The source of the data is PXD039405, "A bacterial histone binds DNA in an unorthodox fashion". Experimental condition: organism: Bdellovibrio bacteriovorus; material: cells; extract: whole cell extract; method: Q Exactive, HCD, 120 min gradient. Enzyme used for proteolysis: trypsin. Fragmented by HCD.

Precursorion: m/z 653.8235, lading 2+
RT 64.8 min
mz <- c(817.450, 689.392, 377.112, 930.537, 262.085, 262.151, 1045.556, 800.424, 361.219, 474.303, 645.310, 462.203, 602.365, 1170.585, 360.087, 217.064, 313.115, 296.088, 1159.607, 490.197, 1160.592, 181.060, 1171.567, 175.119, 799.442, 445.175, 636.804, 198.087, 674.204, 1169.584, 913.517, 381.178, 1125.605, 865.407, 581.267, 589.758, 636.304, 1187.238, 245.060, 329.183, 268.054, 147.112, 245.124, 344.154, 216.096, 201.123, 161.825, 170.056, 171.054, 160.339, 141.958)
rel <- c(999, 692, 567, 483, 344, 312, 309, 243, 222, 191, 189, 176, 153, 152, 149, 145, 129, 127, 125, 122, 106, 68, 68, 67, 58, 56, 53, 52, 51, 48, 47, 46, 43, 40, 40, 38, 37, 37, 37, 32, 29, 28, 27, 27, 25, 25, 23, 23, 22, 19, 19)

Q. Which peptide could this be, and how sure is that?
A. M[Oxidation]NDIQSQIVSR (99%)

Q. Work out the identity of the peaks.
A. y(1) at 175.119, b(2)-CH4SO at 198.087, int. QS at 216.096, b(2)-NH3 at 245.060, y(2)-NH3 at 245.124, b(2) at 262.085, y(2) at 262.151, b(3)-CH4SO at 313.115, int. IQS at 329.183, int. QSQ at 344.154, b(3)-NH3 at 360.087, y(3) at 361.219, b(3) at 377.112, a(4) at 462.203, y(4) at 474.303, b(4) at 490.197, y(5) at 602.365, precursor-NH3^2 at 645.310, y(6) at 689.392, y(7)-H2O at 799.442, y(7)-NH3 at 800.424, y(7) at 817.450, y(8)-NH3 at 913.517, y(8) at 930.537, y(9) at 1045.556, y(10) at 1159.607

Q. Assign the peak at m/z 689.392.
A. The annotation at m/z 689.392 is y(6), which stands for the last 6 residues (SQIVSR), charge 1+.